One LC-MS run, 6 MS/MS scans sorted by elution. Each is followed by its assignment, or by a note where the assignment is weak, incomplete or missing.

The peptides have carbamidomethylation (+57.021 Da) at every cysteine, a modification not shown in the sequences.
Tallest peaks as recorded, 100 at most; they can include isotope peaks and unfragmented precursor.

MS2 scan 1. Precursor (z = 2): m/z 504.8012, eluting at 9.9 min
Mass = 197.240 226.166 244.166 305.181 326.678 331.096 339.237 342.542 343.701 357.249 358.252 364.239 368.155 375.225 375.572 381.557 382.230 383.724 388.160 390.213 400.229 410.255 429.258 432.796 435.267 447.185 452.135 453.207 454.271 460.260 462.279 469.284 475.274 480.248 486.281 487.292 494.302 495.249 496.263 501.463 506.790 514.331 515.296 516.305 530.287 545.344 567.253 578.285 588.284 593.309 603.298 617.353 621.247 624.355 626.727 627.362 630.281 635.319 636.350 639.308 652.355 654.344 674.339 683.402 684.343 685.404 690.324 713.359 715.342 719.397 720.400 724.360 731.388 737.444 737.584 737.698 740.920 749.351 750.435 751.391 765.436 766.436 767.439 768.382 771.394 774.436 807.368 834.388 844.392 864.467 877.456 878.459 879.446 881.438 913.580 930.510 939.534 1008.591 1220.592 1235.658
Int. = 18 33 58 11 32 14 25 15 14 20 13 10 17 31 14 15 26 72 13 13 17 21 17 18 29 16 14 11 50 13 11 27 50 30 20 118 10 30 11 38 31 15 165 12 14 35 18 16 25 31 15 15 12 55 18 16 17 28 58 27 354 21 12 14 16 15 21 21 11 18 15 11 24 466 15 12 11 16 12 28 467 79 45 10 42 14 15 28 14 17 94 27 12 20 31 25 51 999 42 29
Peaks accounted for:
244.166 → y2
326.678 → b6++
339.237 → y3-H2O
357.249 → y3
494.302 → y4
515.296 → b5
624.355 → a6
635.319 → b6-NH3
652.355 → b6
737.444 → a7
765.436 → b7
766.436 → b7 13C
767.439 → b7 13C2
1008.591 → p
Putative peptide: RSASLHLPK, 80%; else other, 20%
Measured neutral mass: 1007.588 Da

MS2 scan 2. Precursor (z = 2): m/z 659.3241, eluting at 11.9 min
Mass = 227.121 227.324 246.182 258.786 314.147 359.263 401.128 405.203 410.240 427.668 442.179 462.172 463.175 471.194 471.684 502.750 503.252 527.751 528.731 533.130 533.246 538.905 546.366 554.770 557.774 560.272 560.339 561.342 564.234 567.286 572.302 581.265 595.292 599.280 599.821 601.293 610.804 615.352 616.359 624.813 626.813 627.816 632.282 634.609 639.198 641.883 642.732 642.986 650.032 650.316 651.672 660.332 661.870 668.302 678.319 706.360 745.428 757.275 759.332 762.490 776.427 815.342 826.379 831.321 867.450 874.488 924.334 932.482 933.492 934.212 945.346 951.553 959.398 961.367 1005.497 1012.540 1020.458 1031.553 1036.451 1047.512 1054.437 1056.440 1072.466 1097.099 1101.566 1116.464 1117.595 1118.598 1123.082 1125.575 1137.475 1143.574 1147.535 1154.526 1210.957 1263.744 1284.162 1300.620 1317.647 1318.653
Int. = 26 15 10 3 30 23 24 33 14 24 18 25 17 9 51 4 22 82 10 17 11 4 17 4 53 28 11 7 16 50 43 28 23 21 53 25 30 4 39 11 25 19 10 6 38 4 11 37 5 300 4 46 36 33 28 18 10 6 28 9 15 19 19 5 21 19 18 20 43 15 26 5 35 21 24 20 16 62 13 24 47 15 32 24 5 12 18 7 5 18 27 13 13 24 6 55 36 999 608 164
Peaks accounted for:
246.182 → y2
314.147 → b3
359.263 → y3
427.668 → b8-H2O++
471.194 → b9-H2O++
471.684 → b9-NH3++
502.750 → y9++
557.774 → y10-H2O++
560.339 → y6
561.342 → y6 13C
595.292 → y11++
650.316 → p-H2O++
815.342 → b7
867.450 → y8
959.398 → b9
1054.437 → b10-H2O
1072.466 → b10
1154.526 → b11-NH3
1317.647 → p
1318.653 → p 13C
Putative peptide: QGQHFCGGSLVK, 99%
Matched intensity: 36%; Bond coverage: 7 of 11; Measured neutral mass: 1316.634 Da; Order taken from the database: G2-Q3, F5-C6, G8-S9, V11-K12

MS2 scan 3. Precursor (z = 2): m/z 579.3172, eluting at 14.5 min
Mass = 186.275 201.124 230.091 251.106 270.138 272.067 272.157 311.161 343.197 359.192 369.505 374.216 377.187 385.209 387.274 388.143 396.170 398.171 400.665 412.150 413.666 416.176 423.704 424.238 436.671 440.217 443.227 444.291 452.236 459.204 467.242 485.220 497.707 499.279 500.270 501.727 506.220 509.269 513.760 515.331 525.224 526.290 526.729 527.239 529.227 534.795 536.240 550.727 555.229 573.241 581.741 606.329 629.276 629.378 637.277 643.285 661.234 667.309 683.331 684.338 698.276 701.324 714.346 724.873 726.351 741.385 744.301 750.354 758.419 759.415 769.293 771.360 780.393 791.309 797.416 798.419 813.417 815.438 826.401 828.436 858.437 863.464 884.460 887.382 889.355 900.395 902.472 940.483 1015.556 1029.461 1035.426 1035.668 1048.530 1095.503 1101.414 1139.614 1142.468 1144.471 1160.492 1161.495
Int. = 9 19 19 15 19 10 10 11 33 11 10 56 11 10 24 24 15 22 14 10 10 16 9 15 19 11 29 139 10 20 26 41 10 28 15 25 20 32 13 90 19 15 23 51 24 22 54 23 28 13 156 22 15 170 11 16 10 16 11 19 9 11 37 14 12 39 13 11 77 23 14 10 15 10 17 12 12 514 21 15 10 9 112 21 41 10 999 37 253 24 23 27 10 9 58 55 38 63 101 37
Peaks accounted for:
201.124 → int(IS)
343.197 → b4
387.274 → y3
443.227 → y9-NH3++
444.291 → y4
499.279 → y10-H2O++
515.331 → y5
534.795 → y11-H2O++
629.378 → y6
714.346 → b8
741.385 → y7-NH3
758.419 → y7
771.360 → b9
797.416 → y8-H2O
798.419 → y8-H2O 13C
815.438 → y8
884.460 → b10
902.472 → y9
1015.556 → y10
Putative peptide: AAISGENAGLVR, 99%
Matched intensity: 59%; Bond coverage: 9 of 11; Measured neutral mass: 1156.620 Da; Order taken from the database: V11-R12

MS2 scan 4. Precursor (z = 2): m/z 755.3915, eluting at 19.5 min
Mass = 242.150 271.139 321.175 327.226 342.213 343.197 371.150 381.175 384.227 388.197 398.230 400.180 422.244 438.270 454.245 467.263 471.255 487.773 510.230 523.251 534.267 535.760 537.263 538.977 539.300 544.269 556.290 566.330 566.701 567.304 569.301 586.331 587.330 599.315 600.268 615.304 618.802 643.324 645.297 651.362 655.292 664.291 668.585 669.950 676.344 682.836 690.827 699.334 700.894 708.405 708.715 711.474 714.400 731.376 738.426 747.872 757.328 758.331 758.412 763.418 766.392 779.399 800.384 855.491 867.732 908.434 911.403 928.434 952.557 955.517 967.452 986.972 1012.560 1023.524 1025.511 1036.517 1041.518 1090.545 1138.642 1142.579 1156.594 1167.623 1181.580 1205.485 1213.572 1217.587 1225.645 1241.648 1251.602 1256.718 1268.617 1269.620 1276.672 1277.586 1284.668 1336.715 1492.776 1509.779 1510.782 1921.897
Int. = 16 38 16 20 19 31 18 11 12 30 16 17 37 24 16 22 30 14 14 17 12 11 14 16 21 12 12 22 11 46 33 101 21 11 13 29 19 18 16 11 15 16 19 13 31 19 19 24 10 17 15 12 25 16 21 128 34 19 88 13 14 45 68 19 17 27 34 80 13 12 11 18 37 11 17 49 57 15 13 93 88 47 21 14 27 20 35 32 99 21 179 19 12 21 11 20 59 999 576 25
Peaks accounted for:
242.150 → b2
343.197 → b3
422.244 → y3
535.760 → b9-H2O++
537.263 → y4
731.376 → b6
779.399 → y6
908.434 → y7
1036.517 → y8
1217.587 → b10-H2O
1251.602 → y10-NH3
1268.617 → y10
1269.620 → y10 13C
Putative peptide: LQTMKEELDFQK, 90%
Matched intensity: 13%; Bond coverage: 7 of 11; Measured neutral mass: 1508.768 Da; Order taken from the database: L1-Q2, E7-L8, F10-K12
Apparently also in the isolation window: AAQVTIQSSGTFSSK [z=2] - b3 271.139, y3 321.175, b5 471.255, y9 928.434, y10 1041.518

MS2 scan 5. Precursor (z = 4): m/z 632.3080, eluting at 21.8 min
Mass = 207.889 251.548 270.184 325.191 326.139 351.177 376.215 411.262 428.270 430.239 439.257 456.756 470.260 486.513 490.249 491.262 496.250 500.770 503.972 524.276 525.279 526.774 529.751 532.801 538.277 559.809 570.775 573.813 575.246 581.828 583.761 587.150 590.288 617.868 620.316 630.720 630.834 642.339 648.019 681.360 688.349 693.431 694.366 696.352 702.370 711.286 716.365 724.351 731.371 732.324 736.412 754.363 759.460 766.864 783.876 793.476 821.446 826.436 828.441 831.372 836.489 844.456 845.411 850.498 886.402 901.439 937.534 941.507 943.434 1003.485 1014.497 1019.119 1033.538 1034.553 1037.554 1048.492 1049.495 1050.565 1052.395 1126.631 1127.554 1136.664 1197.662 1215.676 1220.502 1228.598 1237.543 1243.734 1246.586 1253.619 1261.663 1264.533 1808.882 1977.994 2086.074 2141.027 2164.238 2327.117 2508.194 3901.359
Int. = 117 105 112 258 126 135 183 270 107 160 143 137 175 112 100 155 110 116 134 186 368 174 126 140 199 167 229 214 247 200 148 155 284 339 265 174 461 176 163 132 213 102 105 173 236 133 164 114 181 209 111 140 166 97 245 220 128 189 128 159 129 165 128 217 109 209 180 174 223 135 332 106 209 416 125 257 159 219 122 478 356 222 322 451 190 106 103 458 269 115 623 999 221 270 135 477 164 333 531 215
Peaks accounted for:
430.239 → y4
570.775 → y9++
783.876 → y13++
943.434 → b8-NH3
1003.485 → y8
1253.619 → y10
1977.994 → y17
2141.027 → y18
2327.117 → y19
Putative peptide: QAWYRPASPESLHYHLCSAPR, 90%
Matched intensity: 10%; Bond coverage: 8 of 20; Measured neutral mass: 2525.203 Da; Order taken from the database: Q1-A2, R5-S8, P9-S11, Y14-C17, S18-R21

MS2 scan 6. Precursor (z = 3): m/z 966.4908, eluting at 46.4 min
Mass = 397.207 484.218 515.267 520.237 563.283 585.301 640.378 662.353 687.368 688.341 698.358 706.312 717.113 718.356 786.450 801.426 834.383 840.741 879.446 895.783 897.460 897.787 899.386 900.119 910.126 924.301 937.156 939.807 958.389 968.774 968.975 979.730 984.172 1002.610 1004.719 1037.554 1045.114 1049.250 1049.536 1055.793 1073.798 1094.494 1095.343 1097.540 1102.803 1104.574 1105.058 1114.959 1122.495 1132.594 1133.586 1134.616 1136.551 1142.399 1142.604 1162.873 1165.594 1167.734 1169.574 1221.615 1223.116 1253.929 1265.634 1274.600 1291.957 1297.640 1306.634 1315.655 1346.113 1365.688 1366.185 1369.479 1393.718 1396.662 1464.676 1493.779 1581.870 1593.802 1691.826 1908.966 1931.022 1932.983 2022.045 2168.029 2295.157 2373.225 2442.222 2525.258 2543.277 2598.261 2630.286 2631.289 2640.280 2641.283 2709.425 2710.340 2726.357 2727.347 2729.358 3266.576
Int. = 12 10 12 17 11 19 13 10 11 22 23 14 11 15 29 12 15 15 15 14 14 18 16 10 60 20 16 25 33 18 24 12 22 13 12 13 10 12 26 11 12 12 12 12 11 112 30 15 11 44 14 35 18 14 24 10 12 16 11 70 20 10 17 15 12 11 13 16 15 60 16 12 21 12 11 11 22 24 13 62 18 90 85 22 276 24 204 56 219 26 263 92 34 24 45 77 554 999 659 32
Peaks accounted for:
585.301 → b6-H2O
688.341 → y12-H2O++
879.446 → y7
897.460 → y16++
1104.574 → y19++
1221.615 → y21++
1306.634 → y23-H2O++
1315.655 → y23++
1393.718 → y12
1593.802 → y14
1908.966 → y17
2022.045 → y18
2295.157 → y20
2442.222 → y21
2525.258 → y22-H2O
2543.277 → y22
2630.286 → y23
2631.289 → y23 13C
2710.340 → y24-NH3
Putative peptide: AVPSTFSWLDTVTVTQDGLSMMINRK, 90%
Matched intensity: 31%; Bond coverage: 11 of 25; Measured neutral mass: 2896.451 Da; Order taken from the database: A1-P3, T11-V12, T13-V14, T15-L19, S20-K26

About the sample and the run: Sampled organism(s): Homo sapiens. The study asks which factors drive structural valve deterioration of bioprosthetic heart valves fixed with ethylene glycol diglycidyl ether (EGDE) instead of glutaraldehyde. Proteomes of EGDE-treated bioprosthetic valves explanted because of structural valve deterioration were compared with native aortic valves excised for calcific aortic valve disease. Enzyme used for proteolysis: trypsin. Instrument | maXis.